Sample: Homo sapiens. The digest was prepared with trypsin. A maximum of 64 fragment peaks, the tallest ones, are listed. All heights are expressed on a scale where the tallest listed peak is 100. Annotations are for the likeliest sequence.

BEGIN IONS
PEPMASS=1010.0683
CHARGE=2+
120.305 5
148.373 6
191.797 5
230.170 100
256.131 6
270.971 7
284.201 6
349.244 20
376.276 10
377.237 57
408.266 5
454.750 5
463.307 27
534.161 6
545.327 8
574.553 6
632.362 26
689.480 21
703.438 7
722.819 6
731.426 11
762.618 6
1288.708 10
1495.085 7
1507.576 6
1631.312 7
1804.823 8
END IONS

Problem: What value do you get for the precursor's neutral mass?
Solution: Subtract 1.00728 from the m/z and multiply the result by 2: 2018.122 Da.

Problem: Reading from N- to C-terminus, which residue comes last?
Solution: K, that is, lysine.

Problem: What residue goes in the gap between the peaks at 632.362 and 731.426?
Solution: The observed gap, 99.064, agrees with the residue mass of valine (V), 99.068.

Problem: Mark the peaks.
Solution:
- 376.276: y1 +K(+229.16)
- 463.307: y2 +S
- 689.480: y4 +LI
- 1288.708: y10
- 377.237: b1 +(+229.16)-F
- 545.327: b3 +PA
- 632.362: b4 +S
- 731.426: b5 +V
- 349.244: a1
- 256.131: PAS internal
- 230.170: intact tag

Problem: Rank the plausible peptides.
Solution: (+229.16)-FPASVPMGAQDLISK(+229.16), 99%

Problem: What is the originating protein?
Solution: Aurora kinase B (AURKB, Q96GD4), residues 292 to 306.

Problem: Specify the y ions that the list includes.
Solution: y1, y2, y4 and y10.

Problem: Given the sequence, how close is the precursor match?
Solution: The theoretical value, m/z 1010.0711, yields a relative error of -2.8 ppm.